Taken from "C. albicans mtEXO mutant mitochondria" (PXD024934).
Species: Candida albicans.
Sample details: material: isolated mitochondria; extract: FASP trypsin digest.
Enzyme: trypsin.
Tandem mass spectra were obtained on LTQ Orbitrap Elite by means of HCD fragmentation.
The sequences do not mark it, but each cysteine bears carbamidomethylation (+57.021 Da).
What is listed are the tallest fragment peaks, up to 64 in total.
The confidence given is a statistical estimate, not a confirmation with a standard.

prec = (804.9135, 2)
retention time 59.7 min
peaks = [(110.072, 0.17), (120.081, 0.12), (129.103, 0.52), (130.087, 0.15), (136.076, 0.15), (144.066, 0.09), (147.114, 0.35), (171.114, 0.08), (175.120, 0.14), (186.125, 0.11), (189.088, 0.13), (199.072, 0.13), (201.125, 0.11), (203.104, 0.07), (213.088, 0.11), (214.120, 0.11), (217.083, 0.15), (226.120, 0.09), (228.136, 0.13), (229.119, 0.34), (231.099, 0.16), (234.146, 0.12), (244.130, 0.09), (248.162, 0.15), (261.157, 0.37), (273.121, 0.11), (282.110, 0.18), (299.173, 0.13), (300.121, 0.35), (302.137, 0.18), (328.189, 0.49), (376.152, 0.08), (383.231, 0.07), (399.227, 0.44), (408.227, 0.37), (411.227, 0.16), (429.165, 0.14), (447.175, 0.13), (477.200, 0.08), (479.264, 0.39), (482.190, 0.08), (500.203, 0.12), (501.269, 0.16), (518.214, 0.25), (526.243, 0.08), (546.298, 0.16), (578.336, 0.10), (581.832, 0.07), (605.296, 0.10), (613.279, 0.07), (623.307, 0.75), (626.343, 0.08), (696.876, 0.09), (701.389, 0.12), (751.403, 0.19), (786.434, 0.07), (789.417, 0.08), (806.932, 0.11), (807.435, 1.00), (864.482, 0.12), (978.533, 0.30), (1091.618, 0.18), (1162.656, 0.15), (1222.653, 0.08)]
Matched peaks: 129.103 = y1-H2O, 130.087 = y1-NH3, 136.076 = immonium Y, 147.114 = y1, 189.088 = a2, 199.072 = b2-H2O, 217.083 = b2, 248.162 = y2, 299.173 = internal-AIN, 300.121 = b3-H2O, 302.137 = internal-TEA, 376.152 = internal-PDY, 411.227 = y3, 429.165 = b4-H2O, 447.175 = b4, 477.200 = internal-PDYT, 500.203 = b5-H2O, 518.214 = b5, 581.832 = y10++, 605.296 = y5-H2O, 623.307 = y5, 696.876 = y12++, 751.403 = y6, 864.482 = y7, 978.533 = y8, 1091.618 = y9, 1162.656 = y10
Best hit: DTTEAINLKPDYTK (high, 99%)
Monoisotopic mass: 1607.8043 Da | Explained intensity: 45% | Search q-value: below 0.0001 | Protein: Protein channel (TOM70, Q59LZ5) | Protein positions: 194-207 | Protein's organism: Candida albicans | Precursor neutral mass: 1607.812 Da